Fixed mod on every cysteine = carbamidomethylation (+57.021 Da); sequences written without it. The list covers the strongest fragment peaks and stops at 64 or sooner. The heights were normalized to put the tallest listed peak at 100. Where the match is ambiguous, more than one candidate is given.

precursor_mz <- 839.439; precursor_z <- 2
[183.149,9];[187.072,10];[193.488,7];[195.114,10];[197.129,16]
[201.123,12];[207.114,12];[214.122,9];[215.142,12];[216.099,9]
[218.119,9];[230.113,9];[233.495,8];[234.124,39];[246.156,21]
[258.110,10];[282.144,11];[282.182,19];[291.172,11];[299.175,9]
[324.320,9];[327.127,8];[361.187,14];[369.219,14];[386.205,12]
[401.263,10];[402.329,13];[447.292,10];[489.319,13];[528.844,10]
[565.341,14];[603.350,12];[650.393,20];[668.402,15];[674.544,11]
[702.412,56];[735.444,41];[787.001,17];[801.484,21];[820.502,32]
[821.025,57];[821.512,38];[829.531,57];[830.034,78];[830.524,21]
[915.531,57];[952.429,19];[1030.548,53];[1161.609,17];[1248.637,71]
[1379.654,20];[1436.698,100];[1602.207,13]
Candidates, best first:
  KLGMSMDNVVVTLDR - 0.99
Mods: none
Elemental formula: C70H124N20O23S2
Theoretical neutral mass: 1676.8590 Da
Share of listed intensity explained: 36%
Cleavages seen: 9 of 14
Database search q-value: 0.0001
Stretches of unproven order: K1-L2, V11-R15
Ions assigned: {"y5": 603.350, "y6": 702.412, "y7": 801.484, "y8": 915.531, "y9": 1030.548, "y10": 1161.609, "y11": 1248.637, "y12": 1379.654, "y13": 1436.698, "y3-NH3": 386.205, "b3-NH3": 282.182}

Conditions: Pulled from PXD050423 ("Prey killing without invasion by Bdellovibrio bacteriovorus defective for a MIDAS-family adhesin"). Recorded for this sample: organism: Escherichia coli prey with Bdellovibrio bacteriovorus predator; strain: B. bacteriovorus HD100 Δbd0875 on E. coli S17-1; material: empty bdelloplasts enriched by Percoll gradient; genotype: predator deletion of bd0875 (MIDAS adhesin). Cleavage enzyme: trypsin. The instrument in this experiment was Q Exactive; ions were fragmented by HCD.